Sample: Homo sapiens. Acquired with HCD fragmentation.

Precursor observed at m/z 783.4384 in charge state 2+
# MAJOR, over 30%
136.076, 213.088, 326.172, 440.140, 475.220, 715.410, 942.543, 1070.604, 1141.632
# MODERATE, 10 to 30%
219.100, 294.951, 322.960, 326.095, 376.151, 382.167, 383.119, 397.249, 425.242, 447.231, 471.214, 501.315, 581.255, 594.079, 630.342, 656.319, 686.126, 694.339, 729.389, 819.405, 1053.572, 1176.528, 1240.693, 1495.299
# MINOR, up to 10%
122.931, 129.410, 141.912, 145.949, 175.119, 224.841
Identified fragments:
- 175.119: y1+
- 501.315: y4+
- 715.410: y6+
- 942.543: y8+
- 1070.604: y9+
- 1141.632: y10+
- 1240.693: y11+
- 213.088: b2+
- 326.172: b3+
- 425.242: b4+
- 1053.572: y9-NH3+
- 397.249: a4+
Peptide candidates:
* PDLVAQNIDVVLNR, 0.99
Formula: C68H116N20O22; Share of listed intensity explained: 46%; Bond coverage: 8 of 13; Protein: Nuclear RNA export factor 1 (NXF1, Q9UBU9); Location: 236-249; Taxon: Homo sapiens; Observed mass: 1564.862 Da; Order not shown by the fragments: P1-D2, N7-I8, D9-V10, V11-N13